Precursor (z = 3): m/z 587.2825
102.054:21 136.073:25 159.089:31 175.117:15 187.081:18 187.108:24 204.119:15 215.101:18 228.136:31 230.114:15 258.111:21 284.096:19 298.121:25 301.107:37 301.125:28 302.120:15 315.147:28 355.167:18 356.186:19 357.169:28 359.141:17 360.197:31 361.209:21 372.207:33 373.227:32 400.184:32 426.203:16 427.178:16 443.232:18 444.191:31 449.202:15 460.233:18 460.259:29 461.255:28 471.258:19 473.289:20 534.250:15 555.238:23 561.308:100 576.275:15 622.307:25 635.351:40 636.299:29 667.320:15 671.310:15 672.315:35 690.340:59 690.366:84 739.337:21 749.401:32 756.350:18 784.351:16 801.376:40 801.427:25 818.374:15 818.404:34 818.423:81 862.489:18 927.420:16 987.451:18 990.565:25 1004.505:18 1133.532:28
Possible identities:
1) GQDVVQEWQETSPTR, confident
Modified residues: none
Theoretical neutral mass: 1758.8173 Da
Mass error: +4.8 ppm
Matched intensity: 42%
Cleavages seen: 10 of 14
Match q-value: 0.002
From protein: Microtubule-associated protein 1A (MAP1A, P78559)
Taxon: Homo sapiens
Precursor neutral mass: 1758.826 Da
Fragment ions: 102.05 [Imm-E], 159.09 [Imm-W], 175.12 [y1], 187.11 [y3(2+)], 284.10 [b3-17], 301.11 [b3], 356.19 [y3-17], 373.23 [y3], 400.18 [b4], 443.23 [y4-17], 444.19 [int. QEW], 460.26 [y4], 561.31 [y5], 622.31 [y10-18(2+)], 672.32 [y6-18], 690.34 [y6], 739.34 [b7-17], 756.35 [b7], 801.38 [y7-17], 818.40 [y7], 987.45 [y8-17], 1004.51 [y8], 1133.53 [y9]

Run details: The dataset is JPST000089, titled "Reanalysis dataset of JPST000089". Taxonomy: Homo sapiens. Sample details: strain: TIG-120; material: dermal fibroblast cells. The proteins had been digested by trypsin. MS/MS acquired on TripleTOF 5600.